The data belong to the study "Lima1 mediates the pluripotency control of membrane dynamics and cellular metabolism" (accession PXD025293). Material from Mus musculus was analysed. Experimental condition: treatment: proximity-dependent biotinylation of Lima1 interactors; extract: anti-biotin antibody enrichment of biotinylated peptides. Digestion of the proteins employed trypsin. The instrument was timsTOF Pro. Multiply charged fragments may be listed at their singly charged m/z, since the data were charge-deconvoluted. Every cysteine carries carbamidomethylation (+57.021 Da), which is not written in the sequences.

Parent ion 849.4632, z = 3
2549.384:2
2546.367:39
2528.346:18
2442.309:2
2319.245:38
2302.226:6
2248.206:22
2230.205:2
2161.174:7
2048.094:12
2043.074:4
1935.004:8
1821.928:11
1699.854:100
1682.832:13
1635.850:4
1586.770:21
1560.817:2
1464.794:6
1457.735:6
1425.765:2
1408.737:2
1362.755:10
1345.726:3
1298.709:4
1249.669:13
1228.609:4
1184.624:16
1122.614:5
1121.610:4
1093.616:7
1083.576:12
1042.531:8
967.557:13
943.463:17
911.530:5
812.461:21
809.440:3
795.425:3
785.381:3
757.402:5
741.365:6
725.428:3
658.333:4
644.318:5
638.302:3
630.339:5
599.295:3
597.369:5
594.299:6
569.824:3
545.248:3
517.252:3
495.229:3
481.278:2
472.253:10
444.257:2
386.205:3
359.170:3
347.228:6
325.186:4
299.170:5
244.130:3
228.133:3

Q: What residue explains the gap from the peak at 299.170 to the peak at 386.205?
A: The gap equals 87.035 and corresponds to serine (S), which has a residue mass of 87.032.

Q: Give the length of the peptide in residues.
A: Peptide length = 23 residues.

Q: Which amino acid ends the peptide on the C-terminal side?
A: K = lysine.

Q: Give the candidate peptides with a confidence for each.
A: NLASLLLHCVQLTDGVSQIHSIK
ID confidence: 99%
Close rivals: none

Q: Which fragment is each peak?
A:
- y3, 347.228
- y5, 597.369
- y6, 725.428
- y7, 812.461
- y8, 911.530
- y10, 1083.576
- y11, 1184.624
- y13, 1425.765
- y17, 1935.004
- y18, 2048.094
- y19, 2161.174
- y20, 2248.206
- y21, 2319.245
- b2, 228.133
- b3, 299.170
- b4, 386.205
- b10, 1121.610
- b11, 1249.669
- b12, 1362.755
- b15, 1635.850
- y13-NH3, 1408.737
- y20-H2O, 2230.205
- y21-NH3, 2302.226
- b5-H2O, 481.278
- b12-NH3, 1345.726
- b14-H2O, 1560.817
- a10, 1093.616
- precursor, 2546.367
- int GVS, 244.130
- b10 iso1, 1122.614

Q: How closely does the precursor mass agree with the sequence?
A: Calculated m/z: 849.4635; error: -0.3 ppm.

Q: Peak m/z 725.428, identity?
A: The m/z 725.428 peak is y6, meaning the last 6 residues (QIHSIK), charge 1+.

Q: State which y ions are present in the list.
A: y3, y5, y6, y7, y8, y10, y11, y13, y17, y18, y19, y20 and y21.

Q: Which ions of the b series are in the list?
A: b2, b3, b4, b10, b11, b12 and b15.